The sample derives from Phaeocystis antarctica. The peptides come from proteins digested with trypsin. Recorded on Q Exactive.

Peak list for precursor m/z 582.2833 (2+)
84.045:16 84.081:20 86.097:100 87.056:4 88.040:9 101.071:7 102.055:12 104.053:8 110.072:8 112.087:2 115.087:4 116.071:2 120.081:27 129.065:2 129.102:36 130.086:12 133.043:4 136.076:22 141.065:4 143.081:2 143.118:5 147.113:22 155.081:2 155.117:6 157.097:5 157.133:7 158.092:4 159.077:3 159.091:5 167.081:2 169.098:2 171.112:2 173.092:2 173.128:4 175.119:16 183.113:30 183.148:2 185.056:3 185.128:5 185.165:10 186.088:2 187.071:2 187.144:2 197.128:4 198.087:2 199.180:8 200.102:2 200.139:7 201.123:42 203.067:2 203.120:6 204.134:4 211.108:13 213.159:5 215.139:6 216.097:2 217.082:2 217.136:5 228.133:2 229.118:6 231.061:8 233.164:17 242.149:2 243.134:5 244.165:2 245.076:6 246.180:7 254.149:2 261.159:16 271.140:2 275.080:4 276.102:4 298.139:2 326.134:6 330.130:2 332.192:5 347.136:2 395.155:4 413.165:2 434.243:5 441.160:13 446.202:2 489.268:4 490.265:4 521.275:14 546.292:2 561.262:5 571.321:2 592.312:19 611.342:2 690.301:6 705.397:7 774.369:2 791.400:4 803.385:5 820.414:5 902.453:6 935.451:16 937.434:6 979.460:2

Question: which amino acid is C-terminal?
The residue is lysine (K).

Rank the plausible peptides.
EVDDLASGMVK [almost certain, 99%]

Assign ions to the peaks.
  84.045 E-H2O immonium
  84.081 K-NH3 immonium
  86.097 L/I immonium
  88.040 D immonium
  102.055 a1
  104.053 M immonium
  129.102 y1-H2O
  130.086 y1-NH3
  147.113 y1
  198.087 internal ASG-H2O
  201.123 a2
  211.108 b2-H2O
  216.097 internal ASG
  229.118 b2
  246.180 y2
  276.102 internal SGM
  326.134 b3-H2O
  330.130 internal VDD
  347.136 internal ASGM
  434.243 y4
  441.160 b4-H2O
  521.275 y5
  592.312 y6
  705.397 y7
  935.451 y9

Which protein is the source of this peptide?
AMP-dependent synthetase/ligase domain-containing protein (PANT1444_LOCUS4087, A0A7S0E8W3), residues 101 to 111.

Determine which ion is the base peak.
The peak at m/z 86.097 is assigned to L/I immonium, which represents the immonium ion of leucine or isoleucine.

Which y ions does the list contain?
y1, y2, y4, y5, y6, y7 and y9.

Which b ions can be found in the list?
b2.